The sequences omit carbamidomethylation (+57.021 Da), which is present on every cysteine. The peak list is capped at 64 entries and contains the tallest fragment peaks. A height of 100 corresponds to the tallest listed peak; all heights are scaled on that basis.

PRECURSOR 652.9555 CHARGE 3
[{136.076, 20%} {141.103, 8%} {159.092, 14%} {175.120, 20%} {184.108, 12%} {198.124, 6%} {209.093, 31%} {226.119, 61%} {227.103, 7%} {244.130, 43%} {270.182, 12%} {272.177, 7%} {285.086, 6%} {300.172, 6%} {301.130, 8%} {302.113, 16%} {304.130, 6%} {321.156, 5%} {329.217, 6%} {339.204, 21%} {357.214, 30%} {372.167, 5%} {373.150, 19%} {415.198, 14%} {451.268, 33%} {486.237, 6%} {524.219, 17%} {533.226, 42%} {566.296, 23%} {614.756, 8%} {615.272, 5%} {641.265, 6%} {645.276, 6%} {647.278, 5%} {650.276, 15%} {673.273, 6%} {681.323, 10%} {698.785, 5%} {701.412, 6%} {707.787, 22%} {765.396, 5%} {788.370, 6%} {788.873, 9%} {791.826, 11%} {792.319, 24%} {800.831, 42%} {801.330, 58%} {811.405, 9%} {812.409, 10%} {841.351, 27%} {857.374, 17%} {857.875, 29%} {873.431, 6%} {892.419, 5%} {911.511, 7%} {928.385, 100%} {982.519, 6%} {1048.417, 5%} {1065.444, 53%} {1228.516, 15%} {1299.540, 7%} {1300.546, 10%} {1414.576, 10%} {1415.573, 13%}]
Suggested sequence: DKIWDAYHSCDDLYR, 99%
Chemical formula: C86H121N23O28S
Mass error: -1.3 ppm
Bonds covered: 12 of 14
From protein: 4-dimethylallyltryptophan N-methyltransferase (FUG_LOCUS684, A0A4E9DI29)
Organism: Gibberella zeae
Precursor neutral mass: 1955.845 Da
Order taken from the database: D1-K2, L13-Y14
Peak labels:
imm(Y): 136.08
imm(W): 159.09
y1: 175.12
b2-18: 226.12
b2-17: 227.10
b2: 244.13
int IW-28: 272.18
int IW: 300.17
int YH: 301.13
int WD: 302.11
y2-17: 321.16
a3: 329.22
b3-18: 339.20
b3: 357.21
int AYH: 372.17
int WDA: 373.15
int IWD: 415.20
y3: 451.27
int IWDA: 486.24
y8-18^2: 524.22
y8^2: 533.23
y4: 566.30
y9^2: 614.76
y10-18^2: 641.27
precursor-17^3: 647.28
y10^2: 650.28
y5: 681.32
y11-18^2: 698.79
y11^2: 707.79
y12-18^2: 791.83
y12-17^2: 792.32
y12^2: 800.83
y12^2 iso1: 801.33
y6: 841.35
y13^2: 857.37
y13^2 iso1: 857.88
b7: 892.42
y7: 928.39
y8-17: 1048.42
y8: 1065.44
y9: 1228.52
y10: 1299.54
y10 iso1: 1300.55
y11: 1414.58
y11 iso1: 1415.57

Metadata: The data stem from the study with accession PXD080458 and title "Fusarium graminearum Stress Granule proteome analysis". The biological material was derived from Fusarium graminearum. Conditions of this sample: extract: stress granule-enriched fraction. Digestion protease: trypsin. Tandem mass spectra were obtained on Q Exactive.